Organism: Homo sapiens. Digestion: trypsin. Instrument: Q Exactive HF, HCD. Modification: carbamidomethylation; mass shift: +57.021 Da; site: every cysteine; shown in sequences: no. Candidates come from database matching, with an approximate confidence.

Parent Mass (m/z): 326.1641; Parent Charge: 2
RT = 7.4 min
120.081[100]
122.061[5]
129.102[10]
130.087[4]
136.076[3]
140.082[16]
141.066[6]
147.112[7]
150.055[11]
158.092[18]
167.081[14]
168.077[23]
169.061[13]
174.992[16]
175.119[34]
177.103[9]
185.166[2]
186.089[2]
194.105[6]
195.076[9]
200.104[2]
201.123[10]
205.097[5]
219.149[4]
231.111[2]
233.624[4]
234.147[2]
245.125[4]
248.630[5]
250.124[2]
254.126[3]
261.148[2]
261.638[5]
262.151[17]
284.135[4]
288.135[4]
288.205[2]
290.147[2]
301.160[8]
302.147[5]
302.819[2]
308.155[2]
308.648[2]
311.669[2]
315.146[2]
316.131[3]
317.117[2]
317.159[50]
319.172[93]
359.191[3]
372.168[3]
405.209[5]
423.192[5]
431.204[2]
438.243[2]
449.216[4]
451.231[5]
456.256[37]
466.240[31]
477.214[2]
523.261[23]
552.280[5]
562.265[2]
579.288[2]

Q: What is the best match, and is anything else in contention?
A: GAGFGSR, strong, 95%

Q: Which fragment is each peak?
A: 120.081 immonium F, 158.092 a3, 168.077 b3-18, 175.119 y1, 177.103 int(GF-28), 186.089 b3, 205.097 int(GF), 233.624 y4^2, 245.125 y2-17, 262.151 y2, 301.160 y3-18, 302.147 y3-17, 315.146 b4-18, 317.159 parent-18^2, 319.172 y3, 372.168 b5-18, 449.216 y4-17, 466.240 y4, 477.214 b6, 523.261 y5

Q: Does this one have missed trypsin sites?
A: No missed cleavages.

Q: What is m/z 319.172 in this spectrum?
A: Ion: y3. m/z: 319.172. Corresponds to the last 3 residues (GSR), charge 1+.

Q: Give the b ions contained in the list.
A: b3 and b6.

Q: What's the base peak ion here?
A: m/z 120.081 is identified as immonium F, representing the immonium ion of phenylalanine.